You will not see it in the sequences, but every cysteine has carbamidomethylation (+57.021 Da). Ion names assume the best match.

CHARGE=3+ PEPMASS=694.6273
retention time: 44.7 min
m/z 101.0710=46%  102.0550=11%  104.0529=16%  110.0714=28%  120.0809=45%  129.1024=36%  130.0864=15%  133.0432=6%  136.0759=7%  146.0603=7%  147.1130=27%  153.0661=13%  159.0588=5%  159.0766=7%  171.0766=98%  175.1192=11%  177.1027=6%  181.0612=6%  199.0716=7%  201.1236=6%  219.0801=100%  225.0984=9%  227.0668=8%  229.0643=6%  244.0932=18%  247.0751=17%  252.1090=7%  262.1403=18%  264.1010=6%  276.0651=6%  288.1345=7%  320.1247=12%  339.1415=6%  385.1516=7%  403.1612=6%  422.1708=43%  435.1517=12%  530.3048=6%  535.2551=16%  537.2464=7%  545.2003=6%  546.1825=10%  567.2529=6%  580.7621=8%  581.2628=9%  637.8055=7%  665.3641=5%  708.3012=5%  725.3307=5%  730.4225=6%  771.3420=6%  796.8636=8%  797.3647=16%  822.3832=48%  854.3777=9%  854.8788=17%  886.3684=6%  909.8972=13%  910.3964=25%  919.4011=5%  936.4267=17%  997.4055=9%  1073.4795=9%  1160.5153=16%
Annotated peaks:
- y1 +K, 147.1130
- y2 +D, 262.1403
- y3 +C, 422.1708
- y4 +I, 535.2551
- y5 +W[+3.9949], 725.3307
- y6 +P, 822.3832
- y7 +N, 936.4267
- y8 +H, 1073.4795
- y8(2+), 537.2464
- y9 +S, 1160.5153
- y9(2+), 580.7621
- y13(2+), 796.8636
- y14(2+) +D, 854.3777
- b2 +DM, 247.0751
- y1-18, 129.1024
- y1-17, 130.0864
- y5-17, 708.3012
- y7-17, 919.4011
- y15-17(2+), 909.8972
- b2-18, 229.0643
- a2, 219.0801
- int. IS, 201.1236
- int. SH, 225.0984
- int. QD, 244.0932
- int. HN, 252.1090
- int. CD, 276.0651
- int. PW[+3.9949], 288.1345
- int. DGF, 320.1247
- int. SHN, 339.1415
- int. DGFD, 435.1517
- immonium Q, 101.0710
- immonium M, 104.0529
- immonium H, 110.0714
- immonium F, 120.0809
- immonium C(cam), 133.0432
- y9(2+) iso1, 581.2628
- y14(2+) iso1, 854.8788
- y15-17(2+) iso1, 910.3964
Interpretation: DMQDGFDISHNPW[+3.9949]ICDK [90%]
Formula: C88H128N24O31S2
Calculated monoisotopic mass: 2080.8619 Da
Share of listed intensity explained: 71%
Cleavages seen: 12 of 16
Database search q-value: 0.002
Protein: Leucine-rich HEV glycoprotein (Lrg1, Q91XL1)
Protein positions: 282-298
Taxon: Mus musculus
Neutral mass: 2080.860 Da
Residues whose order the peaks leave open: D1-M2, G5-I8

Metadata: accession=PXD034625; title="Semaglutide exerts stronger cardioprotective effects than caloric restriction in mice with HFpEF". The sample originates from Mus musculus. Experimental condition: material: blood plasma. Proteolytic enzyme: trypsin. For these spectra the fragmentation method was HCD.